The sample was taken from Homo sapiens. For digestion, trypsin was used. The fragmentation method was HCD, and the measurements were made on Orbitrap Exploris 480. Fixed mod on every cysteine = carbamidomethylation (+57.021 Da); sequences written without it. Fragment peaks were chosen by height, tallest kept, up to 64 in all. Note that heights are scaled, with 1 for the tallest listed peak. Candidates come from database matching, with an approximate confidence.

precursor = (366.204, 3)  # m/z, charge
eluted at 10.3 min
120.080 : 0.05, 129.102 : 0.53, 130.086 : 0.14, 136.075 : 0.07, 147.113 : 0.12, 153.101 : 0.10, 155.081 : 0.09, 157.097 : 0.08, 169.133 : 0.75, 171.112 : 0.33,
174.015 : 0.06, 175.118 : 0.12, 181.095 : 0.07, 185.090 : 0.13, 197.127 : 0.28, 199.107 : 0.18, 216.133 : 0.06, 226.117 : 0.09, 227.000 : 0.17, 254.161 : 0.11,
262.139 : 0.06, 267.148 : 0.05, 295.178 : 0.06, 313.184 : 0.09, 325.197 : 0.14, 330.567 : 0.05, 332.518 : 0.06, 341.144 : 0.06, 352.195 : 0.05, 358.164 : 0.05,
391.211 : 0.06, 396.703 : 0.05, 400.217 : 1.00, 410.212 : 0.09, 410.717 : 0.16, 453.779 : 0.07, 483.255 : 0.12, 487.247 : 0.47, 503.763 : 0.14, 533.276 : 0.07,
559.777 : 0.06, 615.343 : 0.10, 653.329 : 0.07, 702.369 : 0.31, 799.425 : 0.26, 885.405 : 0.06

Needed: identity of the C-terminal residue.
That is lysine (K).

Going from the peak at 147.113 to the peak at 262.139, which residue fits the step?
Observed difference: 115.026. Matching residue: aspartate (D). Residue mass: 115.027.

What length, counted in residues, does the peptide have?
Residue count: 10.

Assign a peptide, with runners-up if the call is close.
{"TPVPSKPQDK": 0.99}

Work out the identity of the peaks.
m/z 400.217: y7(2+)
m/z 169.133: internal PV-28
m/z 129.102: y1-18
m/z 487.247: y4
m/z 171.112: a2
m/z 702.369: y6
m/z 197.127: internal PV
m/z 799.425: y7
m/z 199.107: b2
m/z 130.086: y1-17
m/z 185.090: internal PS
m/z 147.113: y1
m/z 615.343: y5
m/z 313.184: internal PSK
m/z 226.117: internal PQ
m/z 157.097: internal PS-28
m/z 181.095: b2-18
m/z 391.211: y7-18(2+)
m/z 341.144: internal PQD
m/z 262.139: y2
m/z 295.178: internal PSK-18
m/z 216.133: internal SK
m/z 332.518: y9(3+)
m/z 267.148: y7(3+)